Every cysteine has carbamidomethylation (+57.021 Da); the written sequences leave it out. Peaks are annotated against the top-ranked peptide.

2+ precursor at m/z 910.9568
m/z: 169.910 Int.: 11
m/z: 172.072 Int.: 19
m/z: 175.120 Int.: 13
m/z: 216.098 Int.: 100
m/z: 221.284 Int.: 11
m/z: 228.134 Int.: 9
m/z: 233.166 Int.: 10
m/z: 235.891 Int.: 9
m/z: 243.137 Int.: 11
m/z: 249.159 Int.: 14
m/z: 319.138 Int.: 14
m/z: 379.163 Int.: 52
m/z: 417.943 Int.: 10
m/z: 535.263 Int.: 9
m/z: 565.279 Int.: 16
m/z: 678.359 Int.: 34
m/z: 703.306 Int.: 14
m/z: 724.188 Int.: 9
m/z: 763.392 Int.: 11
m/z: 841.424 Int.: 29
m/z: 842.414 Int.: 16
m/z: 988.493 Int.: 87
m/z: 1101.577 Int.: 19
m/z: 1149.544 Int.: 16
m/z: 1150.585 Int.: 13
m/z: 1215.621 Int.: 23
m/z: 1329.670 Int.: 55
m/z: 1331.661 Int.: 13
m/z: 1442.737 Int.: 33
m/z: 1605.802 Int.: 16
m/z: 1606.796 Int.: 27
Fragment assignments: 175.120: y1 +R | 565.279: y4 +FNE | 678.359: y5 +L | 841.424: y6 +Y | 988.493: y7 +F | 1101.577: y8 +I | 1215.621: y9 +N | 1329.670: y10 +N | 1442.737: y11 +I | 1605.802: y12 +Y | 216.098: b2 +SQ | 379.163: b3 +Y | 703.306: b6-17 | 228.134: internal IN | 1606.796: y12 M+1
Candidate: SQYINNIFYLFNER
Reliability: near certain, 99%
Mods: none
Formula: C85H121N21O24
Error: +5.3 ppm
Share of listed intensity explained: 73%
Bonds covered: 10 of 13
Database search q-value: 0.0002
Order taken from the database: S1-Q2, F11-E13

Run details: The sample: organism: Plasmodium falciparum; strain: NF54; extract: streptavidin pull-down of biotinylated proteins; method: nanoLC-MS/MS Orbitrap Exploris 480 DDA positive mode. The protein sample was treated with trypsin for digestion. For these spectra the fragmentation method was HCD.